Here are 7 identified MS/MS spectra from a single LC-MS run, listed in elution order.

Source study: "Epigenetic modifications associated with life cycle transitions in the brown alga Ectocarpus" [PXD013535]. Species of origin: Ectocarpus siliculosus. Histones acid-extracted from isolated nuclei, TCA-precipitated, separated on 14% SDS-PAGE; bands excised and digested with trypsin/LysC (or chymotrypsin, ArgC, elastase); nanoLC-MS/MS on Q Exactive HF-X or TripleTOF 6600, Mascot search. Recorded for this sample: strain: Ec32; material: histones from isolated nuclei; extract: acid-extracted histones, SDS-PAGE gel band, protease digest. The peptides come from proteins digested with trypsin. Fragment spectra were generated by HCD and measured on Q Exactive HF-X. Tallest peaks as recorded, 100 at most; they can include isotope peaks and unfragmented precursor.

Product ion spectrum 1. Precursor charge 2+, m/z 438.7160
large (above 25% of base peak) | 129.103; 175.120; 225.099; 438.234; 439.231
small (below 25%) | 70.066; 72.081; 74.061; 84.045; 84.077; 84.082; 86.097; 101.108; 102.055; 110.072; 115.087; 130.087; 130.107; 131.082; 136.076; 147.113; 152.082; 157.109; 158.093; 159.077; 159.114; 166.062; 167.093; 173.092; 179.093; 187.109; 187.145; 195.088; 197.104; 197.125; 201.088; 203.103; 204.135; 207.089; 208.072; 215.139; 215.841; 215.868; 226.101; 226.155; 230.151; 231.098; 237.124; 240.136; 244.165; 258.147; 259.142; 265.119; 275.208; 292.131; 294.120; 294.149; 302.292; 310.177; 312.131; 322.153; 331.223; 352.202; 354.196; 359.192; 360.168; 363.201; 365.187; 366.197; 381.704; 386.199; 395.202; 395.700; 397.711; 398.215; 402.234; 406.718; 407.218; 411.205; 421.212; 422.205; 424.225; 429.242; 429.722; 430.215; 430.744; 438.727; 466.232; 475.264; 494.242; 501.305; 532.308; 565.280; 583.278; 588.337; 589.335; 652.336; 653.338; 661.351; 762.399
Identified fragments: immonium V at 72.081; immonium T at 74.061; immonium K-17 at 84.082; immonium K at 101.108; immonium H at 110.072; y1-18 at 129.103; y1-17 at 130.087; y1-18 13C at 130.107; y1 at 147.113; a2 at 197.104; b2-18 at 207.089; b2 at 225.099; b2 13C at 226.101; y2-64 at 230.151; b3-18 at 294.120; y2 at 294.149; b3 at 312.131; SVTA internal at 359.192; y7-64^2+ at 363.201; y3 at 365.187; y7-18^2+ at 386.199; y7^2+ at 395.202; y7^2+ 13C at 395.700; y4-64 at 402.234; p-64^2+ at 406.718; p-64^2+ 13C at 407.218; y4 at 466.232; b5-18 at 494.242; y5-64 at 501.305; b6-18 at 565.280; y6-64 at 588.337; y6 at 652.336; y6 13C at 653.338
Candidate peptides:
- SHSVTAM[Oxidation]K: 0.99
Intensity explained: 40%

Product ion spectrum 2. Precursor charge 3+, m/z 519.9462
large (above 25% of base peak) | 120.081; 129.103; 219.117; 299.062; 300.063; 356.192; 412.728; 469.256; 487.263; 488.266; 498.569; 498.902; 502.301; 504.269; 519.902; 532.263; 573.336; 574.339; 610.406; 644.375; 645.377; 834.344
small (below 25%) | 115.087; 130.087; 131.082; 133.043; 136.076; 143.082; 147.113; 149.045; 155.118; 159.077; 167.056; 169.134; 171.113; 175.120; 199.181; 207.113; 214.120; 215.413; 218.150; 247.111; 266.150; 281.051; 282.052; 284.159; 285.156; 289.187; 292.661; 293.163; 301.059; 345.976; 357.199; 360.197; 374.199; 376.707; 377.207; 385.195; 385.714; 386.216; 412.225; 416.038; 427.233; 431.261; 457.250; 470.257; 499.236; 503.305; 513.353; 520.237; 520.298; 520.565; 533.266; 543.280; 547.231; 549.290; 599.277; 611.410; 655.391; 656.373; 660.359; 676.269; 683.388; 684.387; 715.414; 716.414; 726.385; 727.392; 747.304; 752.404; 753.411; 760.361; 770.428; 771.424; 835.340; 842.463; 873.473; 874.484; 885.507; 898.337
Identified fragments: y1-18 at 129.103; y1-17 at 130.087; immonium C(cam) at 133.043; y1 at 147.113; a2 at 219.117; b2 at 247.111; b3 at 360.197; y6-17^2+ at 377.207; y4 at 513.353; y9^2+ at 543.280; y5 at 610.406; y5 13C at 611.410; y11^2+ at 656.373; y6-17 at 753.411; y6 at 770.428
Candidate peptides:
- M[Oxidation]VLISNNC[Carbamidomethyl]PPLRK: 0.99
Intensity explained: 19%
Probably co-isolated: RTAGTPVSAAAAAAAAAK, charge 3, m/z 519.29; its peaks: y2 at 218.150; y3 at 289.187; b4 at 386.216; y5 at 431.261; b5 at 487.263; y6 at 502.301; y7 at 573.336; y8 at 644.375; b7 at 683.388; y9 at 715.414

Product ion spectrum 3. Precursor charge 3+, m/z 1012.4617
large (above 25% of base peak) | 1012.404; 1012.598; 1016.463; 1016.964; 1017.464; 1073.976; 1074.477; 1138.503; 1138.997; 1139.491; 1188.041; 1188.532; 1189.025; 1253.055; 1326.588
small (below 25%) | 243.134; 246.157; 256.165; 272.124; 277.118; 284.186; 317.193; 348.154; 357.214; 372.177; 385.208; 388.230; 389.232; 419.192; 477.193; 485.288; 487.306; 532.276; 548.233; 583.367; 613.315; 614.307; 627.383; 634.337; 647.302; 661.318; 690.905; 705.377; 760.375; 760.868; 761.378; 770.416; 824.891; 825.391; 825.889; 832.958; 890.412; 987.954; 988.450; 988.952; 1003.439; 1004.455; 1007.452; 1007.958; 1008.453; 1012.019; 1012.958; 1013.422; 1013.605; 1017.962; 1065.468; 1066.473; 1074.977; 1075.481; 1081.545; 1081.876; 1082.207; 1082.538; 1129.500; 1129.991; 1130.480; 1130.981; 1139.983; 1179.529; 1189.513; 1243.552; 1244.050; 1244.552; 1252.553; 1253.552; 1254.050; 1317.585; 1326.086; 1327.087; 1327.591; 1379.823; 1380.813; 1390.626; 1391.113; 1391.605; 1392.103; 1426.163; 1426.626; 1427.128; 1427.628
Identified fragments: b3 at 256.165; AAE internal at 272.124; EF internal at 277.118; AEF internal at 348.154; a4 at 357.214; b4 at 385.208; AAEF internal at 419.192; b5 at 532.276; b6 at 661.318; y7 at 770.416; y14^2+ at 824.891; y14^2+ 13C at 825.391; y14^2+ 13C2 at 825.889; y17^2+ at 987.954; y17^2+ 13C at 988.450; y17^2+ 13C2 at 988.952; b9 at 1004.455; y18-18^2+ at 1007.452; y18-18^2+ 13C at 1007.958; y18-18^2+ 13C2 at 1008.453; y18^2+ at 1016.463; y18^2+ 13C at 1016.964; y18^2+ 13C2 at 1017.464; y18^2+ 13C3 at 1017.962; y19-17^2+ at 1065.468; y19^2+ at 1073.976; y19^2+ 13C at 1074.477; y19^2+ 13C2 at 1074.977; y19^2+ 13C3 at 1075.481; y20-18^2+ at 1129.500; y20^2+ at 1138.503; y20^2+ 13C at 1138.997; y20^2+ 13C2 at 1139.491; y21-17^2+ at 1179.529; y21^2+ at 1188.041; y21^2+ 13C at 1188.532; y21^2+ 13C2 at 1189.025; y22-18^2+ at 1243.552; y22-18^2+ 13C at 1244.050; y22-18^2+ 13C2 at 1244.552; y22^2+ at 1252.553; y22^2+ 13C at 1253.055; y22^2+ 13C2 at 1253.552; y22^2+ 13C3 at 1254.050; y23-17^2+ at 1317.585; y23^2+ at 1326.086; y23^2+ 13C at 1326.588; y23^2+ 13C2 at 1327.087; y23^2+ 13C3 at 1327.591
Candidate peptides:
- IAAEFEVEDGPNDEGEMFERPAKPSDR: 0.99
Intensity explained: 64%

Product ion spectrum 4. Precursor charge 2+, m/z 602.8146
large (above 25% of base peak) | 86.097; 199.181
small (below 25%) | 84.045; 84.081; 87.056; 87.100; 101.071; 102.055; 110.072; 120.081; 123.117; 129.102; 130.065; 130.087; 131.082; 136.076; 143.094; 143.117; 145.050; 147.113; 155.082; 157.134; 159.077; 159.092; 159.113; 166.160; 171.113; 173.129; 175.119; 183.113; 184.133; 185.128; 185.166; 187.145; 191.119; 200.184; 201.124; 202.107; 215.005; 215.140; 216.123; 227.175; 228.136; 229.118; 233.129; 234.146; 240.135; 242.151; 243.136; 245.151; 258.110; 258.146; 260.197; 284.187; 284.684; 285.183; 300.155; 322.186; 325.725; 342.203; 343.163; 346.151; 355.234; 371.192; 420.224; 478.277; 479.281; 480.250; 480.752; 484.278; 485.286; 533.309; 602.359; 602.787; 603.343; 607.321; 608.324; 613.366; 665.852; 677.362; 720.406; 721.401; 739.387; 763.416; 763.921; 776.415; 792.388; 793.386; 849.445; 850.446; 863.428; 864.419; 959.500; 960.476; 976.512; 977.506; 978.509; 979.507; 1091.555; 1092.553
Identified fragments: immonium K-17 at 84.081; immonium L/I at 86.097; immonium L/I 13C at 87.100; y1-18 at 129.102; y1-17 at 130.087; y1 at 147.113; immonium W at 159.092; a2 at 201.124; b2 at 229.118; y2 at 234.146; GSL-18 internal at 240.135; GSL internal at 258.146; DLA internal at 300.155; b3 at 342.203; y3 at 420.224; y9-17^2+ at 480.250; y9-17^2+ 13C at 480.752; y4 at 533.309; y6 at 677.362; y7 at 792.388; y7 13C at 793.386; y8 at 863.428; y9 at 976.512
Candidate peptides:
- LDLADGSLWSK: 0.99
Intensity explained: 40%
Probably co-isolated: IIQELEGVFR, charge 2, m/z 602.34; its peaks: y1 at 175.119; b2 at 227.175; y2 at 322.186; b3 at 355.234; y4 at 478.277; b4 at 484.278; y5 at 607.321; y6 at 720.406; y7 at 849.445; y8 at 977.506

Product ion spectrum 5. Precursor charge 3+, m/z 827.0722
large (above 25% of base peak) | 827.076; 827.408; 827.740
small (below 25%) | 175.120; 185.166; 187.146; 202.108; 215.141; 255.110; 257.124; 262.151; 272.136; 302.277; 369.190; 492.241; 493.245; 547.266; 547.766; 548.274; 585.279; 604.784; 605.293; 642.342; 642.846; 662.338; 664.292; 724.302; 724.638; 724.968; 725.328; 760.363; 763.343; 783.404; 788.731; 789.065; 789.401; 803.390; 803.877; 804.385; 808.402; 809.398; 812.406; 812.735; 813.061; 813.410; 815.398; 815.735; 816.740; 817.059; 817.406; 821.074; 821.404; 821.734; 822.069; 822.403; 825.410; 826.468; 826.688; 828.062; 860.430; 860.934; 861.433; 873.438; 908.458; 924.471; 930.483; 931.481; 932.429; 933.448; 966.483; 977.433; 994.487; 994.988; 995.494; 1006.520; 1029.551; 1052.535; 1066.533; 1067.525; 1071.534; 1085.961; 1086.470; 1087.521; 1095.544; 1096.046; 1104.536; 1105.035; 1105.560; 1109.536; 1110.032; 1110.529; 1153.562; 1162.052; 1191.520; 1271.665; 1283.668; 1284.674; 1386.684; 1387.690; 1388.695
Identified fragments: y1 at 175.120; b2-17 at 255.110; y2 at 262.151; b2 at 272.136; y4 at 492.241; y4 13C at 493.245; y10^2+ at 547.266; y10^2+ 13C at 547.766; y11^2+ at 604.784; y6 at 664.292; b7 at 760.363; y22^3+ at 788.731; y22^3+ 13C at 789.065; y22^3+ 13C2 at 789.401; y15^2+ at 803.877; y15^2+ 13C at 804.385; p-18^3+ at 821.074; p-18^3+ 13C at 821.404; p-18^3+ 13C2 at 821.734; p-18^3+ 13C3 at 822.069; p^3+ at 827.076; p^3+ 13C at 827.408; p^3+ 13C2 at 827.740; y16^2+ at 860.430; y16^2+ 13C at 860.934; y16^2+ 13C2 at 861.433; b8 at 873.438; b17^2+ at 908.458; b9 at 930.483; b9 13C at 931.481; y9-17 at 977.433; b19^2+ at 994.487; b19^2+ 13C at 994.988; b19^2+ 13C2 at 995.494; b10 at 1029.551; y21-18^2+ at 1095.544; y21-18^2+ 13C at 1096.046; y21^2+ at 1104.536; y21^2+ 13C at 1105.035; b21^2+ at 1109.536; b21^2+ 13C at 1110.032; b21^2+ 13C2 at 1110.529; y11-17 at 1191.520; b12 at 1271.665; b13 at 1386.684; b13 13C at 1387.690; b13 13C2 at 1388.695
Candidate peptides:
- DRSSNSILGVLEDVSSRGDTESR: 0.99
Intensity explained: 84%

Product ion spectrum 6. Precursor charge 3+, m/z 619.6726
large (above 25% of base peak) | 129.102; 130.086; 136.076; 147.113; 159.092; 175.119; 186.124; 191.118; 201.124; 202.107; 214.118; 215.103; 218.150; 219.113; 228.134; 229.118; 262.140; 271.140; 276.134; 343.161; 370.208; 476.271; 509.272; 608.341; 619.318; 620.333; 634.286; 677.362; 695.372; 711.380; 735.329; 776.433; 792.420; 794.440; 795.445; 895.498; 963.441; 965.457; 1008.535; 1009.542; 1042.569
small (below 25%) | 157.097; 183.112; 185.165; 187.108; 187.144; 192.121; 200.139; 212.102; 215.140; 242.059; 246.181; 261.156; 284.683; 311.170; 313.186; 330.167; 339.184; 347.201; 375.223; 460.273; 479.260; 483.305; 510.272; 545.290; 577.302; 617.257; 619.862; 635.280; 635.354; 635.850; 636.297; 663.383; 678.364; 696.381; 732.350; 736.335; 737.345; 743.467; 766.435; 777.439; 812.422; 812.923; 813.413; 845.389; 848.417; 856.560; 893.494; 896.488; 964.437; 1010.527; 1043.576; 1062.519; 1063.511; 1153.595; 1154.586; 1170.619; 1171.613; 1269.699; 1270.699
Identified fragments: y1-18 at 129.102; y1-17 at 130.086; y1 at 147.113; a2 at 191.118; a2 13C at 192.121; y2-18 at 200.139; y2-17 at 201.124; y2 at 218.150; b2 at 219.113; GVN internal at 271.140; b3 at 276.134; VNV internal at 313.186; y3-17 at 330.167; y6-17^2+ at 347.201; GVNV internal at 370.208; y4 at 460.273; y10-17^2+ at 577.302; y11^2+ at 635.354; y11^2+ 13C at 635.850; y16^2+ at 893.494; y8 at 895.498; y9 at 1042.569; y9 13C at 1043.576; y10-17 at 1153.595; y10 at 1170.619; y10 13C at 1171.613; y11 at 1269.699; y11 13C at 1270.699
Candidate peptides:
- AFGVNVVQFGQHILEAK: 0.99
Intensity explained: 29%

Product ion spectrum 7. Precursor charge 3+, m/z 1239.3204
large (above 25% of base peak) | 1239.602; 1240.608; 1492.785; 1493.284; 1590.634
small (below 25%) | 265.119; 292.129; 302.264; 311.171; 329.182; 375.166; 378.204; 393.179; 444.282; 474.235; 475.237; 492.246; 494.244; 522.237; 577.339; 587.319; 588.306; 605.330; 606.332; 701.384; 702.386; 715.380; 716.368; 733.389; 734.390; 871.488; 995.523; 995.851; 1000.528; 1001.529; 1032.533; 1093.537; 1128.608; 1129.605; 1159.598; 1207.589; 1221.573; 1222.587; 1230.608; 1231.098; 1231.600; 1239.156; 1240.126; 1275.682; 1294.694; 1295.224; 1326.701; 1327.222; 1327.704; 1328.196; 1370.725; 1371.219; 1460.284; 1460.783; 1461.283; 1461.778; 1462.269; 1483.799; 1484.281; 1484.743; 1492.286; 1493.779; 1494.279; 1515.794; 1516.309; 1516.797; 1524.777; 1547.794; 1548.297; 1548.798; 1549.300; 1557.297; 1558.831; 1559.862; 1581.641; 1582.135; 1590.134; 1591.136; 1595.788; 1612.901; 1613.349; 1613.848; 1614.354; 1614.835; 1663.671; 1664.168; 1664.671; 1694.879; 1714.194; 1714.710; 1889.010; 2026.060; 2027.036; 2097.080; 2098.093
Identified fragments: b3-18 at 311.171; b3 at 329.182; LTY internal at 378.204; b4-18 at 474.235; b4-18 13C at 475.237; b4 at 492.246; a5 at 577.339; b5-18 at 587.319; b5-17 at 588.306; b5 at 605.330; b5 13C at 606.332; y7 at 701.384; y7 13C at 702.386; b6-18 at 715.380; b6-17 at 716.368; b6 at 733.389; b6 13C at 734.390; y9 at 871.488; y10 at 1000.528; y10 13C at 1001.529; y11 at 1128.608; y11 13C at 1129.605; y12 at 1275.682; y25^2+ at 1326.701; y28-64^2+ at 1460.284; y28-64^2+ 13C at 1460.783; y28-64^2+ 13C2 at 1461.283; y28-64^2+ 13C3 at 1461.778; y28^2+ at 1492.286; y28^2+ 13C at 1492.785; y28^2+ 13C2 at 1493.284; y28^2+ 13C3 at 1493.779; b28-18^2+ at 1547.794; b28-18^2+ 13C at 1548.297; b28-18^2+ 13C2 at 1548.798; b28-18^2+ 13C3 at 1549.300; y18 at 1889.010; y19 at 2026.060; y20 at 2097.080; y20 13C at 2098.093
Candidate peptides:
- NLTYLQPFSPM[Oxidation]LVVAHTNDVALFKEGLPASDAIK: 0.99
Intensity explained: 40%